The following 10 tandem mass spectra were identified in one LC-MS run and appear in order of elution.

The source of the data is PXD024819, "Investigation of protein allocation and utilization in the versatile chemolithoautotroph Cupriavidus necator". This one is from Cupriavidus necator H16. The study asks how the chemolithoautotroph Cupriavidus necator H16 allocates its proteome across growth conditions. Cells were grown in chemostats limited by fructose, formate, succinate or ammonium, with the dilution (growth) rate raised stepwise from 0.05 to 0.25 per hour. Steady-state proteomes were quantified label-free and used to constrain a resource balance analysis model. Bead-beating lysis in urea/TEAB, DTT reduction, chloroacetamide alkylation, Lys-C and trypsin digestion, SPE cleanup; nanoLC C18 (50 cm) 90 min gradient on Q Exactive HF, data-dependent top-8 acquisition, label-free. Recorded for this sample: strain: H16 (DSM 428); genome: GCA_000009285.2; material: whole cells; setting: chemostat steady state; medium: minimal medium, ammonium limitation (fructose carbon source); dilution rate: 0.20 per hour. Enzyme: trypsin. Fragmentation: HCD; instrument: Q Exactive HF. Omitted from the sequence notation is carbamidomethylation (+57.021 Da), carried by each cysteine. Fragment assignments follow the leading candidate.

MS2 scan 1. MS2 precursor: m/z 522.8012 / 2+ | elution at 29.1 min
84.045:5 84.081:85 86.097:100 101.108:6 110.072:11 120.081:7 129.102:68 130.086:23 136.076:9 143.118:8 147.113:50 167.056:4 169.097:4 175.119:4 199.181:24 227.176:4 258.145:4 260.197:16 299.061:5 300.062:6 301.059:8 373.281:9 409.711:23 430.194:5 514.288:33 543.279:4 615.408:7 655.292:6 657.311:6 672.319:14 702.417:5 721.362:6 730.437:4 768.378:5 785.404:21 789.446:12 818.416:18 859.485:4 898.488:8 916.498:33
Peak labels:
m/z 147.113: y1
m/z 260.197: y2
m/z 373.281: y3
m/z 615.408: y5
m/z 730.437: y6
m/z 859.485: y7
m/z 916.498: y8
m/z 430.194: b4
m/z 543.279: b5
m/z 672.319: b6
m/z 785.404: b7
m/z 898.488: b8
m/z 129.102: y1-H2O
m/z 130.086: y1-NH3
m/z 169.097: b2-NH3
m/z 655.292: b6-NH3
m/z 768.378: b7-NH3
m/z 101.108: a1
m/z 514.288: precursor-NH3^2
m/z 199.181: int LL-CO
m/z 227.176: int LL
m/z 84.045: imm. E-H2O
m/z 84.081: imm. K-NH3
m/z 86.097: imm. L/I
Hits:
* KGEDIELLK (high, 99%)
Modified residues: none
Mass error: +1.5 ppm
Explained intensity: 80%
Backbone bonds with an ion: 8 of 8
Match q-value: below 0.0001
Source protein: Small ribosomal subunit protein uS3 (rpsC, Q0K625)
Neutral mass: 1043.588 Da

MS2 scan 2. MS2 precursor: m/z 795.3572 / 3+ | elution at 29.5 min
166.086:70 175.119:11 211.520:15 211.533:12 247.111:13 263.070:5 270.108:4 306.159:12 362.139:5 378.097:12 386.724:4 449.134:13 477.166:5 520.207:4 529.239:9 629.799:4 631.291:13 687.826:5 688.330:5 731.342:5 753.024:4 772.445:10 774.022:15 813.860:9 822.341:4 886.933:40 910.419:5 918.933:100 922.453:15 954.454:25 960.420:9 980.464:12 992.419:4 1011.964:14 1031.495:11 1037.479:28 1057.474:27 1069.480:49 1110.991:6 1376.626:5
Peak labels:
m/z 175.119: y1
m/z 772.445: y6
m/z 386.724: y6^2
m/z 813.860: y13^2
m/z 918.933: y15^2
m/z 954.454: y16^2
m/z 1011.964: y17^2
m/z 1069.480: y18^2
m/z 247.111: b2
m/z 362.139: b3
m/z 477.166: b4
m/z 886.933: y15-CH4SO^2
m/z 910.419: y15-NH3^2
m/z 922.453: y16-CH4SO^2
m/z 1037.479: y18-CH4SO^2
m/z 774.022: precursor-CH4SO^3
m/z 263.070: int M[Oxidation]D
m/z 378.097: int M[Oxidation]DD
m/z 449.134: int M[Oxidation]DDA
Hits:
* VM[Oxidation]DDAPLTCTM[Oxidation]ETDVNEVRR (fairly high, 90%)
Modified residues: oxidation on M2 and oxidation on M11
Mass error: +1.8 ppm
Explained intensity: 61%
Backbone bonds with an ion: 7 of 19
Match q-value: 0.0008
Source protein: CBS domain-containing protein (H16_A1314, Q0KC17)
Neutral mass: 2383.050 Da

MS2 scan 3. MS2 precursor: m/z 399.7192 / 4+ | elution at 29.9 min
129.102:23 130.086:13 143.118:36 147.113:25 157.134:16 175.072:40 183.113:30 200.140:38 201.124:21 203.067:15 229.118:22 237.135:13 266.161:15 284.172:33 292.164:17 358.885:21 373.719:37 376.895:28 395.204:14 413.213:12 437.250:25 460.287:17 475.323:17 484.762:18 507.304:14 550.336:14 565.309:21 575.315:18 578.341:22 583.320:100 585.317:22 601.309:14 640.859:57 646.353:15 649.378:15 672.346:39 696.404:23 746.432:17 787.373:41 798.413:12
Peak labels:
m/z 147.113: y1
m/z 284.172: y2
m/z 413.213: y3
m/z 583.320: y5
m/z 292.164: y5^2
m/z 696.404: y6
m/z 640.859: y11^2
m/z 229.118: b2
m/z 129.102: y1-H2O
m/z 130.086: y1-NH3
m/z 266.161: y2-H2O
m/z 395.204: y3-H2O
m/z 565.309: y5-H2O
m/z 201.124: a2
m/z 585.317: int PRPYA
Hits:
* LDSPRPYALGLEHK (high, 99%)
Modified residues: none
Mass error: +0.6 ppm
Explained intensity: 42%
Backbone bonds with an ion: 7 of 13
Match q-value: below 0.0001
Source protein: N-acetyl-gamma-glutamyl-phosphate reductase (argC1, Q0KF49)
Neutral mass: 1594.848 Da
Further peaks fit a co-eluting peptide: HVTVLADTAIR [z=3] - b2 237.135, b4 437.250, y4 460.287, b5 550.336, y5 575.315, y6 646.353

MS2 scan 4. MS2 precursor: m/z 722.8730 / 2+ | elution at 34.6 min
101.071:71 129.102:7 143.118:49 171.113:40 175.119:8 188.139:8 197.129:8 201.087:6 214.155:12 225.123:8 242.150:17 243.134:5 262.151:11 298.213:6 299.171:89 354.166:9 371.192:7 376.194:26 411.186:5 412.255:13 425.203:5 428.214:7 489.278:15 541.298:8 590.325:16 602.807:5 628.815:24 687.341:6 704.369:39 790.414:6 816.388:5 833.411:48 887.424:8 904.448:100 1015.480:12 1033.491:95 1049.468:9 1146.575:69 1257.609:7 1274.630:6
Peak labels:
m/z 175.119: y1
m/z 262.151: y2
m/z 376.194: y3
m/z 489.278: y4
m/z 590.325: y5
m/z 704.369: y6
m/z 833.411: y7
m/z 904.448: y8
m/z 1033.491: y9
m/z 1146.575: y10
m/z 1274.630: y11
m/z 171.113: b2
m/z 299.171: b3
m/z 412.255: b4
m/z 541.298: b5
m/z 687.341: y6-NH3
m/z 816.388: y7-NH3
m/z 887.424: y8-NH3
m/z 1015.480: y9-H2O
m/z 1257.609: y11-NH3
m/z 628.815: y11-H2O^2
m/z 143.118: a2
m/z 201.087: int EA
m/z 214.155: int LQ-CO
m/z 225.123: int LE-H2O
m/z 242.150: int LQ
m/z 243.134: int LE
m/z 371.192: int QLE
m/z 101.071: imm. Q
Hits:
* GLQLEAENTINSR (high, 99%)
Modified residues: none
Mass error: -0.2 ppm
Explained intensity: 92%
Backbone bonds with an ion: 11 of 12
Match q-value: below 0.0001
Source protein: BON domain-containing protein (H16_A3577, Q0K5T6)
Neutral mass: 1443.731 Da

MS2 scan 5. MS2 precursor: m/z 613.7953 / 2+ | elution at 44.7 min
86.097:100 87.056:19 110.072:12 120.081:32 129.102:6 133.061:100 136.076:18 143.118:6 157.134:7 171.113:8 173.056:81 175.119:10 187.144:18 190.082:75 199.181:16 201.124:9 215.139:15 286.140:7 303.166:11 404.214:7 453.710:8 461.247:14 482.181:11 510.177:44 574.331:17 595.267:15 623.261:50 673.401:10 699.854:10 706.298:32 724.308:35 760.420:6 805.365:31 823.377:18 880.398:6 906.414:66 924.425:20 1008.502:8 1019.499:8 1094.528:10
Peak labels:
m/z 133.061: y1
m/z 190.082: y2
m/z 303.166: y3
m/z 404.214: y4
m/z 510.177: b4
m/z 623.261: b5
m/z 724.308: b6
m/z 823.377: b7
m/z 924.425: b8
m/z 1094.528: b10
m/z 173.056: y2-NH3
m/z 286.140: y3-NH3
m/z 706.298: b6-H2O
m/z 805.365: b7-H2O
m/z 906.414: b8-H2O
m/z 453.710: b8-H2O^2
m/z 1019.499: b9-H2O
m/z 482.181: a4
m/z 595.267: a5
m/z 143.118: int LG-CO
m/z 171.113: int LG
m/z 187.144: int IT-CO
m/z 201.124: int TV
m/z 215.139: int IT
m/z 86.097: imm. L/I
m/z 87.056: imm. N
m/z 110.072: imm. H
Hits:
* [Gln->pyro-Glu]-QTCHITVTLGN (high, 99%)
Modified residues: cyclisation to pyroglutamate on the N-terminus
Mass error: -0.1 ppm
Explained intensity: 84%
Backbone bonds with an ion: 7 of 10
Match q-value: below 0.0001
Source protein: Large ribosomal subunit protein uL22 (rplV, Q0K624)
Neutral mass: 1225.576 Da

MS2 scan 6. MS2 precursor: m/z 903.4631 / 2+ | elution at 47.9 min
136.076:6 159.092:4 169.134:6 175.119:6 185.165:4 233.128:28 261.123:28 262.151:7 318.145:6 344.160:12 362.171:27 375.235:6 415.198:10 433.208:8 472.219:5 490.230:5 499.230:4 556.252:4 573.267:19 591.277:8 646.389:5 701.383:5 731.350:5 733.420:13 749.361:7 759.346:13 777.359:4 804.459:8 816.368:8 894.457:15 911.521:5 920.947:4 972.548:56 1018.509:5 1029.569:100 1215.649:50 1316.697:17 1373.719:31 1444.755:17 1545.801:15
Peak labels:
m/z 175.119: y1
m/z 262.151: y2
m/z 375.235: y3
m/z 646.389: y6
m/z 733.420: y7
m/z 804.459: y8
m/z 972.548: y10
m/z 1029.569: y11
m/z 1215.649: y12
m/z 1316.697: y13
m/z 1373.719: y14
m/z 1444.755: y15
m/z 1545.801: y16
m/z 261.123: b2
m/z 362.171: b3
m/z 433.208: b4
m/z 490.230: b5
m/z 591.277: b6
m/z 777.359: b7
m/z 344.160: b3-H2O
m/z 415.198: b4-H2O
m/z 472.219: b5-H2O
m/z 573.267: b6-H2O
m/z 759.346: b7-H2O
m/z 816.368: b8-H2O
m/z 233.128: a2
m/z 749.361: a7
m/z 894.457: precursor-H2O^2
m/z 136.076: imm. Y
m/z 159.092: imm. W
Hits:
* PYTAGTWGPAASSALLSR (fairly high, 90%)
Modified residues: none
Mass error: +0.5 ppm
Explained intensity: 92%
Backbone bonds with an ion: 13 of 17
Neutral mass: 1804.912 Da

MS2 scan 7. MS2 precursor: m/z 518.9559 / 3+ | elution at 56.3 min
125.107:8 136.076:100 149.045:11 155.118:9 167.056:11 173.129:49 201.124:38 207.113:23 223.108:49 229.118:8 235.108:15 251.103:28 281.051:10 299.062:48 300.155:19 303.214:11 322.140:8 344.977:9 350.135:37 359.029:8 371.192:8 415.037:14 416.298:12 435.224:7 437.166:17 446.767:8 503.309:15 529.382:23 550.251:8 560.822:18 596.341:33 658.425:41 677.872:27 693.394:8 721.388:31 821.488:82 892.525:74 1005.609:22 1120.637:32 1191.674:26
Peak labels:
m/z 303.214: y2
m/z 416.298: y3
m/z 529.382: y4
m/z 658.425: y5
m/z 821.488: y6
m/z 892.525: y7
m/z 446.767: y7^2
m/z 1005.609: y8
m/z 503.309: y8^2
m/z 1120.637: y9
m/z 560.822: y9^2
m/z 1191.674: y10
m/z 596.341: y10^2
m/z 677.872: y11^2
m/z 721.388: y12^2
m/z 201.124: b2
m/z 435.224: b4
m/z 550.251: b5
m/z 173.129: a2
m/z 207.113: int YA-CO
m/z 223.108: int SY-CO
m/z 229.118: int DL
m/z 235.108: int YA
m/z 251.103: int SY
m/z 300.155: int ADL
m/z 322.140: int SYA
m/z 350.135: int YAD
m/z 371.192: int ADLA
m/z 437.166: int SYAD
m/z 136.076: imm. Y
Hits:
* LSYADLAYEILRK (high, 99%)
Modified residues: none
Mass error: +0.3 ppm
Explained intensity: 86%
Backbone bonds with an ion: 11 of 12
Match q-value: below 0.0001
Source protein: Threonine synthase (thrC, Q0K9F9)
Neutral mass: 1553.846 Da

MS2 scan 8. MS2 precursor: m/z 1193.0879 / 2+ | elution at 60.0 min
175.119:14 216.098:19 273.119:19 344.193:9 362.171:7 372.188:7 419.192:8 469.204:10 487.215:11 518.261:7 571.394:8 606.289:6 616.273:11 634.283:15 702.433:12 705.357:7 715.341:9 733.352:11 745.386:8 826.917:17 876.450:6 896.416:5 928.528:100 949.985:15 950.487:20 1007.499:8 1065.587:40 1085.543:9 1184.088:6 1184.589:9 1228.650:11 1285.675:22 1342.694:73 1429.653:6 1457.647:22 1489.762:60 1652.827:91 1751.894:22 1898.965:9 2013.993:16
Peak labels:
m/z 175.119: y1
m/z 571.394: y5
m/z 702.433: y6
m/z 928.528: y8
m/z 1065.587: y9
m/z 1228.650: y10
m/z 1285.675: y11
m/z 1342.694: y12
m/z 1489.762: y13
m/z 745.386: y13^2
m/z 1652.827: y14
m/z 826.917: y14^2
m/z 1751.894: y15
m/z 876.450: y15^2
m/z 1898.965: y16
m/z 949.985: y16^2
m/z 2013.993: y17
m/z 1007.499: y17^2
m/z 1085.543: y19^2
m/z 216.098: b2
m/z 273.119: b3
m/z 372.188: b4
m/z 487.215: b5
m/z 634.283: b6
m/z 733.352: b7
m/z 896.416: b8
m/z 1457.647: b13
m/z 469.204: b5-H2O
m/z 616.273: b6-H2O
m/z 715.341: b7-H2O
m/z 344.193: a4
m/z 606.289: a6
m/z 705.357: a7
m/z 1429.653: a13
m/z 1184.088: precursor-H2O^2
m/z 362.171: int VDF
m/z 419.192: int GVDF
m/z 950.487: y16^2 isotope
m/z 1184.589: precursor-H2O^2 isotope
Hits:
* SQGVDFVYFGGYHPEMGLLLR (high, 99%)
Modified residues: none
Mass error: -0.5 ppm
Explained intensity: 99%
Backbone bonds with an ion: 15 of 20
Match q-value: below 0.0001
Source protein: ABC-type transporter, periplasmic component: HAAT family (livK1, Q0K8G3)
Neutral mass: 2384.161 Da

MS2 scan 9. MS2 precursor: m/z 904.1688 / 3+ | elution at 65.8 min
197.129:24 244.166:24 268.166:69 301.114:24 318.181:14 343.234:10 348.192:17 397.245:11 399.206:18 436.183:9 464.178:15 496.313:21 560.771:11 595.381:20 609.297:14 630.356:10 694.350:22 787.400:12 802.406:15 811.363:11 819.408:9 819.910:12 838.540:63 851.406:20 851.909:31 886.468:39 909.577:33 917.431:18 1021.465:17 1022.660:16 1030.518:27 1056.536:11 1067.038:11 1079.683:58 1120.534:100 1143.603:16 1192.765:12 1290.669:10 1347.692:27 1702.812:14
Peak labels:
m/z 244.166: y2
m/z 343.234: y3
m/z 838.540: y8
m/z 909.577: y9
m/z 1022.660: y10
m/z 1079.683: y11
m/z 1192.765: y12
m/z 1021.465: b9
m/z 1120.534: b10
m/z 560.771: b10^2
m/z 609.297: b11^2
m/z 694.350: b13^2
m/z 1056.536: b10-CH4SO
m/z 197.129: int VP
m/z 268.166: int PVA
m/z 397.245: int PSVI
m/z 399.206: int PVAM
m/z 496.313: int PSVIV
m/z 595.381: int PSVIVV
Hits:
* SM[Oxidation]PFKDDALVPVAMIGLAPSVIVVPK (fairly high, 90%)
Modified residues: oxidation on M2
Mass error: -0.1 ppm
Explained intensity: 61%
Backbone bonds with an ion: 11 of 25
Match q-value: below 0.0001
Neutral mass: 2709.485 Da

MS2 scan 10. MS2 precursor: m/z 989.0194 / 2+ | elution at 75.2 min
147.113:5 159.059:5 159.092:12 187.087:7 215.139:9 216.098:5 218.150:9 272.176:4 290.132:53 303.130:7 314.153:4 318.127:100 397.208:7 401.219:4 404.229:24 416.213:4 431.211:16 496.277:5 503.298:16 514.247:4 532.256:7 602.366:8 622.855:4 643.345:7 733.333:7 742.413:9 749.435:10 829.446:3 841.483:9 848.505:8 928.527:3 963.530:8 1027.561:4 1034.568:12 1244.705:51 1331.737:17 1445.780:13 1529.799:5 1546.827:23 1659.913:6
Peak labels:
m/z 147.113: y1
m/z 218.150: y2
m/z 404.229: y3
m/z 503.298: y4
m/z 602.366: y5
m/z 749.435: y6
m/z 848.505: y7
m/z 963.530: y8
m/z 1034.568: y9
m/z 1244.705: y11
m/z 622.855: y11^2
m/z 1331.737: y12
m/z 1445.780: y13
m/z 1546.827: y14
m/z 1659.913: y15
m/z 318.127: b2
m/z 431.211: b3
m/z 532.256: b4
m/z 733.333: b6
m/z 1529.799: y14-NH3
m/z 514.247: b4-H2O
m/z 290.132: a2
m/z 215.139: int IT
m/z 216.098: int TN
m/z 303.130: int TNS
m/z 397.208: int PIAD
m/z 401.219: int WIT
m/z 416.213: int ITNS
m/z 496.277: int PIADV
m/z 643.345: int PIADVF
m/z 159.092: imm. W
Hits:
* MWITNSPIADVFVVWAK (high, 99%)
Modified residues: none
Mass error: +0.6 ppm
Explained intensity: 91%
Backbone bonds with an ion: 14 of 16
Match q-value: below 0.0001
Source protein: glutaryl-CoA dehydrogenase (ETF) (gcdH, Q0K7X5)
Neutral mass: 1976.024 Da